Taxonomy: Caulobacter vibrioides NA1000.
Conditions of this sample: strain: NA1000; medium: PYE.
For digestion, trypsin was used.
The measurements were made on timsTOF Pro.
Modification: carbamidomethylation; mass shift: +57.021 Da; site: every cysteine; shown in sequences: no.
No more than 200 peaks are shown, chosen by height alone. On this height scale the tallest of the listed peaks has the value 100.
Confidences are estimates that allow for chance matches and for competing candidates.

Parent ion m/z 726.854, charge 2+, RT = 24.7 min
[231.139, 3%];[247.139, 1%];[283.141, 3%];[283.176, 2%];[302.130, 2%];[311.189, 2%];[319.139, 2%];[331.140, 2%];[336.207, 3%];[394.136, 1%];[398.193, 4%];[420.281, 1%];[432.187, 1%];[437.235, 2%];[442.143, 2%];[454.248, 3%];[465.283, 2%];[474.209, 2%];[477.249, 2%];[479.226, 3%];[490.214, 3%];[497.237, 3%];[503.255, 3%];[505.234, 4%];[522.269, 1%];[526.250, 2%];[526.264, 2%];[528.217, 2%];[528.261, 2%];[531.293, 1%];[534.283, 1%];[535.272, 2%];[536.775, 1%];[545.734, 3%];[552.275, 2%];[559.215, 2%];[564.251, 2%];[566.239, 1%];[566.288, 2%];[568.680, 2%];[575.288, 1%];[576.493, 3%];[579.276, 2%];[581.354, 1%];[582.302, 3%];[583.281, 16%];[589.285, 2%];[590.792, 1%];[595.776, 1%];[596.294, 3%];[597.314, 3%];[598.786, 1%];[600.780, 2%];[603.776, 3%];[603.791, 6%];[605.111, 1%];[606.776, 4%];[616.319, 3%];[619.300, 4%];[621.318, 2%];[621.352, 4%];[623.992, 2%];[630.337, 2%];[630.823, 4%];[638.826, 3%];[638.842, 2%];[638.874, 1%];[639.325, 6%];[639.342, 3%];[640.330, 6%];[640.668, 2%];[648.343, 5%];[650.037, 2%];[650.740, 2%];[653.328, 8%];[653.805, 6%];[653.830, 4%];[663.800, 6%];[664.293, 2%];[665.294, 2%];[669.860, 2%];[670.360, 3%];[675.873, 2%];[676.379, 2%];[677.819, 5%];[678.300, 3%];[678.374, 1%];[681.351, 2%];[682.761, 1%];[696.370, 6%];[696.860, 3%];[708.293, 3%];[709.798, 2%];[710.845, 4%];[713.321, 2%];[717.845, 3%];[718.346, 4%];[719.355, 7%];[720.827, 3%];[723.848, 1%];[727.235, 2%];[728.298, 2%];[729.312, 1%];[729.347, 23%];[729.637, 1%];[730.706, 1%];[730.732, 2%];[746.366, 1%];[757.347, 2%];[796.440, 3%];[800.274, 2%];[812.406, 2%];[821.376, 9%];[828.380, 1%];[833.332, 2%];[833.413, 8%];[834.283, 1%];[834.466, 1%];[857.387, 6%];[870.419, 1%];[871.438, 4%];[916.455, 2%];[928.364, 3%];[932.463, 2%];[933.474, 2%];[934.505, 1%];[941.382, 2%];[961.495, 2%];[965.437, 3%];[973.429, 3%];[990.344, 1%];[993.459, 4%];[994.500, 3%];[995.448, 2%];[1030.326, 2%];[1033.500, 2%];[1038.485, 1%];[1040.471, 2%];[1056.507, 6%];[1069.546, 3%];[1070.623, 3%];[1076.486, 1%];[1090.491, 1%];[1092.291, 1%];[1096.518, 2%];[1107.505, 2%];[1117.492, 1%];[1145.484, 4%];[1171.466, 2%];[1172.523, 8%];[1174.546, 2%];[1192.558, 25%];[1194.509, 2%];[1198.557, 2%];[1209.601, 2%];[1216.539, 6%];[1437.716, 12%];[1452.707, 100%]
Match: VFVNHCIGQHLE
Confidence in the match: 99%
Modifications: only the fixed ones
Formula: C64H97N19O18S
Theoretical neutral mass: 1451.6980 Da
Intensity explained: 39%
Backbone bonds with an ion: 10 of 11
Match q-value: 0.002
From protein: Acyl-[acyl-carrier-protein] dehydrogenase MbtN (CCNA_00077, A0A0H3C2N9)
Position in protein: 311-322
Observed mass: 1451.693 Da
Peptide ends: one end was not made by the enzyme
Order taken from the database: V1-F2
Peak annotations:
| m/z | ion |
|---|---|
| 497.237 | y_8(2+) |
| 526.264 | y_4 |
| 528.261 | b_9(2+) |
| 545.734 | y_9-NH3(2+) |
| 583.281 | y_5 |
| 597.314 | b_5 |
| 603.791 | y_10(2+) |
| 653.328 | b_11(2+) |
| 653.830 | b_11(2+)+i |
| 696.370 | y_6 |
| 717.845 | precursor-H2O(2+) |
| 718.346 | precursor-NH3(2+) |
| 729.347 | a_6 |
| 757.347 | b_6 |
| 870.419 | b_7 |
| 993.459 | y_8 |
| 1038.485 | b_9-NH3 |
| 1090.491 | y_9-NH3 |
| 1107.505 | y_9 |
| 1174.546 | b_10-H2O |
| 1192.558 | b_10 |
| 1452.707 | precursor |